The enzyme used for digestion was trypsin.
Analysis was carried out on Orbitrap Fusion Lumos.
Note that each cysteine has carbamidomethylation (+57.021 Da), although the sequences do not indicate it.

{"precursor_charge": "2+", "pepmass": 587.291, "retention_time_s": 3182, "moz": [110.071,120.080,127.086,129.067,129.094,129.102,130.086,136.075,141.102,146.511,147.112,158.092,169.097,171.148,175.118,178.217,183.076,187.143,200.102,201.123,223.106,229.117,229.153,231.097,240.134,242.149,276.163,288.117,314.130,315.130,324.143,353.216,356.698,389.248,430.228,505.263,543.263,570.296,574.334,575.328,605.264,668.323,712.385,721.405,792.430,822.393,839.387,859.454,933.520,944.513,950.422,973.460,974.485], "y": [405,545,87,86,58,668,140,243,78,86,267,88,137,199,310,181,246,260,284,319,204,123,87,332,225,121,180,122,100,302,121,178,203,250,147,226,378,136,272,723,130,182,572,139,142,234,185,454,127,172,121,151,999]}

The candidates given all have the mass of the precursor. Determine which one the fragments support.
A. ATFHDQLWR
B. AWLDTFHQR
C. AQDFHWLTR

The peptide is AQDFHWLTR (C). b and y ions matched: 2 for A, 1 for B and 11 for C.

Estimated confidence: near certain
Fragment assignments:
- Imm-H, 110.07
- Imm-F, 120.08
- y1-NH3, 158.09
- y1, 175.12
- b2-NH3, 183.08
- b2, 200.10
- y2, 276.16
- b3, 315.13
- internal-HW, 324.14
- y5(2+), 356.70
- y3, 389.25
- y6(2+), 430.23
- y8-NH3(2+), 543.26
- y4, 575.33
- y5, 712.39
- y6, 859.45
- y7, 974.49
Probably mixed in: KFNALFAQGNYSEAAK (3+), giving y1 147.11, y5 505.26, b5 574.33, y6 668.32, b6 721.41, y8 839.39